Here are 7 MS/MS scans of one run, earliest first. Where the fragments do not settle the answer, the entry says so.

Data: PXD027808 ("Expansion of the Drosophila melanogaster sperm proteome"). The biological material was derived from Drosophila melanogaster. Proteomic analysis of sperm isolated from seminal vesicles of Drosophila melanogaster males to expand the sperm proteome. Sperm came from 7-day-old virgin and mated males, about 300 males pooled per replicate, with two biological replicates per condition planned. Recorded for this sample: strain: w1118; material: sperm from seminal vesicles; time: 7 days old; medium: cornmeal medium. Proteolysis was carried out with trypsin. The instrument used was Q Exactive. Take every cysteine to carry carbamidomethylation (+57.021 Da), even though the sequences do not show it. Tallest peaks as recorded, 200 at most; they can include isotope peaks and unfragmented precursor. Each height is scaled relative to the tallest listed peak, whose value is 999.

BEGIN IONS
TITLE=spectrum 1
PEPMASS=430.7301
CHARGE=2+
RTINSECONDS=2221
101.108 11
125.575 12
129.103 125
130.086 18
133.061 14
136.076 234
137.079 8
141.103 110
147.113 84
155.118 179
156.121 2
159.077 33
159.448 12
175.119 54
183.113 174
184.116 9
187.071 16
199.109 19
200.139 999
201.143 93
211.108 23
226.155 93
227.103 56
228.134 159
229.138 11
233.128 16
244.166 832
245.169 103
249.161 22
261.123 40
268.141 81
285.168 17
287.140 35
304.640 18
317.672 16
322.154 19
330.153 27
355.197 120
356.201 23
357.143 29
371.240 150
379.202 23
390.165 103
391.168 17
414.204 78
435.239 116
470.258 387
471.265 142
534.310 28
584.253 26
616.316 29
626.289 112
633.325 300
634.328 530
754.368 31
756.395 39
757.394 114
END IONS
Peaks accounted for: y1 147.113 | y2 244.166 | y4 470.258 | y5 633.325 | b2 228.134 | y1-H2O 129.103 | y1-NH3 130.086 | y2-H2O 226.155 | y3-H2O 355.197 | b2-NH3 211.108 | a2 200.139 | int(PE-CO) 199.109 | int(PE) 227.103 | int(YP-CO) 233.128 | int(YP) 261.123 | int(YPE) 390.165 | Imm-K 101.108 | Imm-Y 136.076 | Imm-Y 13C 137.079 | a2 13C 201.143 | b2 13C 229.138 | y2 13C 245.169 | y3-H2O 13C 356.201 | int(YPE) 13C 391.168 | y4 13C 471.265
Potential peptides: {"NIYPEPK": "favoured"}

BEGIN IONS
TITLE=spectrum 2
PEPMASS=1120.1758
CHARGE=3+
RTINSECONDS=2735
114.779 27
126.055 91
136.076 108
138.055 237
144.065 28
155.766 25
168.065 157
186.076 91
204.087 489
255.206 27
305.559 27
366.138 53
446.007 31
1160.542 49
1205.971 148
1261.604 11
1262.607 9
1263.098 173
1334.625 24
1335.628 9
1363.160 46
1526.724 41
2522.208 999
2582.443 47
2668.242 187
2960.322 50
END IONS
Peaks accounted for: no ion series assigned
Potential peptides: no confident match

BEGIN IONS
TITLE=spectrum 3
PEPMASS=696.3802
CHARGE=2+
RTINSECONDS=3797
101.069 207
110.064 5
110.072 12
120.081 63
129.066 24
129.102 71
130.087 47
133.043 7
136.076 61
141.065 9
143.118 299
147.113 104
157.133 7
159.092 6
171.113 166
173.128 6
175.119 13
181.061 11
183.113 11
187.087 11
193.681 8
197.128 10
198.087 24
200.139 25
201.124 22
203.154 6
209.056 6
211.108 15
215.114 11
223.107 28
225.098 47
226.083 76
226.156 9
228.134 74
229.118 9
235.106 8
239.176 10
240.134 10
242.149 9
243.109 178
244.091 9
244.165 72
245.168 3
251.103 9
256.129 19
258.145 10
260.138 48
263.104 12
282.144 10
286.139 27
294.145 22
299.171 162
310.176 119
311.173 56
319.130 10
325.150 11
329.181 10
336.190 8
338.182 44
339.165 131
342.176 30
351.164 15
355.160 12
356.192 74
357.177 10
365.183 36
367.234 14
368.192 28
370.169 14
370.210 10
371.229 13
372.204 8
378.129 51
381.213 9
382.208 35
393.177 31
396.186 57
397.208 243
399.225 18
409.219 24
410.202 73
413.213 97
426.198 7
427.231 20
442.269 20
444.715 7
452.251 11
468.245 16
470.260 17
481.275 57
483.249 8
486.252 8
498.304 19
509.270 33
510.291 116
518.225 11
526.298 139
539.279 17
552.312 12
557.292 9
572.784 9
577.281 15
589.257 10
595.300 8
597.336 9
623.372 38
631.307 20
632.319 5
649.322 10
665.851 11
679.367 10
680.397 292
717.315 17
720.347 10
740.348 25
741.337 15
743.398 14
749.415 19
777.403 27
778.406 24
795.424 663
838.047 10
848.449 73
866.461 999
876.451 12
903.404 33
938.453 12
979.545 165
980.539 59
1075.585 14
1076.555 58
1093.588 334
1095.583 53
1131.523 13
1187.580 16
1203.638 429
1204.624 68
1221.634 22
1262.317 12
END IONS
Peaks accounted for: no ion series assigned
Potential peptides: not identified
Part of the spectrum fits: FDDIYYVESDK [z=2] - y1 147.113 | b2 263.104 | b3 378.129 | y5 577.281 | y6 740.348 | y7 903.404 | y9 1131.523

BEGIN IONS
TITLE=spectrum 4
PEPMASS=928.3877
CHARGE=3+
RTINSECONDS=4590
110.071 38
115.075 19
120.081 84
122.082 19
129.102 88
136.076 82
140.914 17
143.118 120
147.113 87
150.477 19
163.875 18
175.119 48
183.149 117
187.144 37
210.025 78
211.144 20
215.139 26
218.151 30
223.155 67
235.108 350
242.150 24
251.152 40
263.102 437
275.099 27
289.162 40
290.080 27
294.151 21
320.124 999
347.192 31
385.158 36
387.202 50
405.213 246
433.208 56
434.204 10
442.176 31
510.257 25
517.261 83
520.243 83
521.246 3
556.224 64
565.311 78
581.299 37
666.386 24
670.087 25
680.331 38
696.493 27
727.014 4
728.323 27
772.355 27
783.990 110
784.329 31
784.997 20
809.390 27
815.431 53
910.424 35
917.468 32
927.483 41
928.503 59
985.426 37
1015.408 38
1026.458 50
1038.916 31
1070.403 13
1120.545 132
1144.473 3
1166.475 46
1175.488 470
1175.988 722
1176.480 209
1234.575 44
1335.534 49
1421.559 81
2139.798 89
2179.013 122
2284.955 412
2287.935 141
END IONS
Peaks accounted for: no ion series assigned
Potential peptides: no peptide assigned

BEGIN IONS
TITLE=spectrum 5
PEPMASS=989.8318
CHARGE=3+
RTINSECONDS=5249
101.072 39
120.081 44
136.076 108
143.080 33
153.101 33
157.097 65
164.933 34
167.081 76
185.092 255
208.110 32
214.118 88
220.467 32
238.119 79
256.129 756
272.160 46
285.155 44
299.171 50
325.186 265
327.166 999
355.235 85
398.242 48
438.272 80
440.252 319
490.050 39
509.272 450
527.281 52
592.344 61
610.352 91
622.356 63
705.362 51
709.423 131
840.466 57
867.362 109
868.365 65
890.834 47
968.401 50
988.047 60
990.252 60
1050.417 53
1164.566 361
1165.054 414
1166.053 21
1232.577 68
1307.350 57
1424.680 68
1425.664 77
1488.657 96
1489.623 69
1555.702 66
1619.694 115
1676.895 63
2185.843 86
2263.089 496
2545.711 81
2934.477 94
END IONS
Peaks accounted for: no ion series assigned
Potential peptides: not identified

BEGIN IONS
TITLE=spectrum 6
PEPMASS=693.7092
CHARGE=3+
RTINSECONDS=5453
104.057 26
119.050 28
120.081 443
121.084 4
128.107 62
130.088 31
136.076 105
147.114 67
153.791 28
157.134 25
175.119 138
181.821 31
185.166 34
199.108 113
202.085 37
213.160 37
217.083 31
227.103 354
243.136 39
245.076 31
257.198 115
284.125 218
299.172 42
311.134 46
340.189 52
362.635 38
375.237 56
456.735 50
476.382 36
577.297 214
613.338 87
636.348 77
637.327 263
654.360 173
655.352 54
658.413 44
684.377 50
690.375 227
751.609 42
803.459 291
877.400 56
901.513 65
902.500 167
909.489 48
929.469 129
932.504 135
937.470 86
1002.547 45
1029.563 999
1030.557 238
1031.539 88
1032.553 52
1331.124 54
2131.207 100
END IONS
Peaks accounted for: y1 175.119 | y3 375.237 | y5 577.297 | y6 690.375 | y7 803.459 | y8 932.504 | y9 1029.563 | b6 654.360 | b9 937.470 | b3-NH3 311.134 | b6-H2O 636.348 | b6-NH3 637.327 | int(PE-CO) 199.108 | int(PE) 227.103 | int(EL) 243.136 | int(PEG) 284.125 | int(AIN) 299.172 | int(LPE) 340.189
Potential peptides: {"QQAINVPEGLPELLSDVTR": "secure"}

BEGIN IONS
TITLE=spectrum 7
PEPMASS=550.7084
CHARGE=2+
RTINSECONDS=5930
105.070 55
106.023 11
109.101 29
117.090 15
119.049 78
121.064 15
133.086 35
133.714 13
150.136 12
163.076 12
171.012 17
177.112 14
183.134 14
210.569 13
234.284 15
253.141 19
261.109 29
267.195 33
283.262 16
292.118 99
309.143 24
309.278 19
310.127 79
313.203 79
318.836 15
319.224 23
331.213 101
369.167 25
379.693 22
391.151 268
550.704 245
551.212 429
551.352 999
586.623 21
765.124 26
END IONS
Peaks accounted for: no ion series assigned
Potential peptides: no peptide assigned